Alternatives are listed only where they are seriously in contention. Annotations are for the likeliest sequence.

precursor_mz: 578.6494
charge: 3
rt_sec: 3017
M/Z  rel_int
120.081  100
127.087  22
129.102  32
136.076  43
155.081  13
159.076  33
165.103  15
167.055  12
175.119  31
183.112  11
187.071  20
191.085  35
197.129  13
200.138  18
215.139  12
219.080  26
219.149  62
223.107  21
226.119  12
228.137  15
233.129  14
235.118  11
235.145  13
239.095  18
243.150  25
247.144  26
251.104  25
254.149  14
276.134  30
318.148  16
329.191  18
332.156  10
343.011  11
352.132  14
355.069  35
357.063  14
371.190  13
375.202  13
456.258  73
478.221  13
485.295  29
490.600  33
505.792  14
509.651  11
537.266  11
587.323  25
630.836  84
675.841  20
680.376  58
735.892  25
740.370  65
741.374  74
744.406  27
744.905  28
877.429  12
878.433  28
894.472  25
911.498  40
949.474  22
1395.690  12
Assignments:
y1 +R	175.119
y3 +PG	329.191
y3(2+)	165.103
y4 +R	485.295
y4(2+)	243.150
y8	911.498
y8(2+)	456.258
y9(2+) +V	505.792
y10(2+) +Y	587.323
y11(2+) +S	630.836
y12(2+) +V	680.376
y13(2+) +Q	744.406
b2 +VF	247.144
b3 +Q	375.202
y8-NH3	894.472
y13-NH3(2+)	735.892
a2	219.149
int(PG-CO)	127.087
int(PG)	155.081
int(VP)	197.129
int(QV-CO)	200.138
int(LT)	215.139
int(SY-CO)	223.107
int(QV)	228.137
int(SY)	251.104
int(FQ)	276.134
imm(F)	120.081
imm(Y)	136.076
y13(2+) isotope	744.905
Leading candidate: VFQVSYVPLTDRPGR
Confidence: 99%
Modified residues: none; Elemental formula: C79H124N22O22; Share of listed intensity explained: 58%; Protein match: Protein-L-isoaspartate O-methyltransferase (ASPBRDRAFT_51146, A0A1L9V372); Residues: 247-261; Protein's organism: Aspergillus brasiliensis; Measured neutral mass: 1732.926 Da; Residues whose order the peaks leave open: V1-F2, P8-D11, P13-G14

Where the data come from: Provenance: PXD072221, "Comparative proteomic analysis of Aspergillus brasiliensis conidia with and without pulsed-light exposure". Derived from Aspergillus brasiliensis CBS 101740. Proteins briefly migrated in SDS-PAGE, excised as a single band, cysteines alkylated, trypsin digested; label-free LC-MS/MS on a Q Exactive HF. Sample details: strain: CBS 101740; material: conidia; treatment: pulsed light; dose: 1.24 J/cm2. Proteins were subjected to digestion with trypsin. For these measurements the instrument was Q Exactive HF.